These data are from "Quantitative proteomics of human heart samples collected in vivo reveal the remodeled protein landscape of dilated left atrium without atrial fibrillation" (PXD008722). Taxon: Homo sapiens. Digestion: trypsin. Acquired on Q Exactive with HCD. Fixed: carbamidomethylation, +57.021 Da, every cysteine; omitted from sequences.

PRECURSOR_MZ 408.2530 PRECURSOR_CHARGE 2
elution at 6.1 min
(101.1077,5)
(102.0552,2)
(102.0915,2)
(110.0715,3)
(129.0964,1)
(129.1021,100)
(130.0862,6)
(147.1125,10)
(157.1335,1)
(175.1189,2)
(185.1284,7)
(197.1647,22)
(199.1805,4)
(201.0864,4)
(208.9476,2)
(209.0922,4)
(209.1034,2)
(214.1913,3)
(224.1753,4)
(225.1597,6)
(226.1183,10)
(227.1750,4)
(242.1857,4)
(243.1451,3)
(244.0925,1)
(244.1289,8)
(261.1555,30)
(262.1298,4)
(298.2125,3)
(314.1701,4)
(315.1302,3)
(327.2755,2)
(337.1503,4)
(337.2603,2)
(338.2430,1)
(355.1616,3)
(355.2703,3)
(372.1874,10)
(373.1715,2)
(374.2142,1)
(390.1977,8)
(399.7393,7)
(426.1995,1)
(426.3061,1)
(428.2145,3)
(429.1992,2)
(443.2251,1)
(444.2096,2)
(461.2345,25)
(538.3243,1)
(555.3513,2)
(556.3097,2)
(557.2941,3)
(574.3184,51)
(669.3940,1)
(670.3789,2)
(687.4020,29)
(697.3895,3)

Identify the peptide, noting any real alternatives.
KIIAENK
Match confidence: confident

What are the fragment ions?
147.11 y1, 261.16 y2, 390.20 y3, 461.23 y4, 574.32 y5, 687.40 y6, 242.19 b2, 355.27 b3, 426.31 b4, 555.35 b5, 669.39 b6, 129.10 y1-H2O, 130.09 y1-NH3, 243.15 y2-H2O, 244.13 y2-NH3, 372.19 y3-H2O, 373.17 y3-NH3, 443.23 y4-H2O, 444.21 y4-NH3, 556.31 y5-H2O, 557.29 y5-NH3, 670.38 y6-NH3, 224.18 b2-H2O, 225.16 b2-NH3, 337.26 b3-H2O, 338.24 b3-NH3, 538.32 b5-NH3, 101.11 a1, 214.19 a2, 327.28 a3, 399.74 precursor-NH3(2+), 157.13 IA-CO internal, 185.13 IA internal, 199.18 II-CO internal, 201.09 AE internal, 227.18 II internal, 244.09 EN internal, 298.21 IIA internal, 314.17 IAE internal, 315.13 AEN internal, 428.21 IAEN internal, 102.06 imm(E)

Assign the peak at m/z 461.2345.
The peak at m/z 461.2345 is the ion y4, which here means the last 4 residues (AENK), charge 1+.

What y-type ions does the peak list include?
y1, y2, y3, y4, y5 and y6.

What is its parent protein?
Dihydropyrimidine dehydrogenase [NADP(+)] (DPYD, Q12882), residues 888 to 894.